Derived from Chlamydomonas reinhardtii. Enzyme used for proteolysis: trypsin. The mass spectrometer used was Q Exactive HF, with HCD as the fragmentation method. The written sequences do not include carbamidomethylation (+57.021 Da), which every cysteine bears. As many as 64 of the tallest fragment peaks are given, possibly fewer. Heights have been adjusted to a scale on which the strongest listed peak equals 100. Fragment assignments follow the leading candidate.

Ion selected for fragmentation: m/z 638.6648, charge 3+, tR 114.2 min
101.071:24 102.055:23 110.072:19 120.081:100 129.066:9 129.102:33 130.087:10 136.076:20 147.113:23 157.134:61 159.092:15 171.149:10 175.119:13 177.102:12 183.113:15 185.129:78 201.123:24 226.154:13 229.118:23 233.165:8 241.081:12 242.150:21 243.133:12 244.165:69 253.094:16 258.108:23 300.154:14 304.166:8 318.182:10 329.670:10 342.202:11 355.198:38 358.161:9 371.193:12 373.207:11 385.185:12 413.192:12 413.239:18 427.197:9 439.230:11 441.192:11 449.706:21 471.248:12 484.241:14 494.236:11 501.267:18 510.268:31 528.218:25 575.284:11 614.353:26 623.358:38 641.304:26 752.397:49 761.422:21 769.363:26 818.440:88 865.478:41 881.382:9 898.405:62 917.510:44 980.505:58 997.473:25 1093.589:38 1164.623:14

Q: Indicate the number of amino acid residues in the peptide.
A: 16 amino acid residues.

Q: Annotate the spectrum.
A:
y(1) +K: 147.113
y(2) +P: 244.165
y(3) +E: 373.207
y(4) +Q: 501.267
y(5) +L: 614.353
y(6) +F: 761.422
y(7) +G: 818.440
y(8) +V: 917.510
b(3) +FQH: 413.192
b(4) +D: 528.218
b(5) +L: 641.304
b(6) +Q: 769.363
b(6) 2+: 385.185
b(7) +E: 898.405
b(7) 2+: 449.706
b(8) +V: 997.473
y(1)-H2O: 129.102
y(1)-NH3: 130.087
y(2)-H2O: 226.154
y(3)-H2O: 355.198
y(4)-NH3: 484.241
b(7)-NH3: 881.382
b(7)-NH3 2+: 441.192
DL-CO internal: 201.123
DL internal: 229.118
LQ internal: 242.150
HD internal: 253.094
QE internal: 258.108
VGF internal: 304.166
GFL internal: 318.182
LQE internal: 371.193
QHDL internal: 494.236
imm. Q: 101.071
imm. E: 102.055
imm. H: 110.072
imm. F: 120.081

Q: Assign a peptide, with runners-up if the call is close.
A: FQHDLQEVVGFLQEPK (0.99)
Apparently also in the isolation window: LALDLEIATYR, charge 2, m/z 639.36; its peaks: y(1) 175.119, b(2) 185.129, b(4) 413.239, y(3) 439.230, y(4) 510.268, y(6) 752.397, y(7) 865.478, y(8) 980.505, y(9) 1093.589, y(10) 1164.623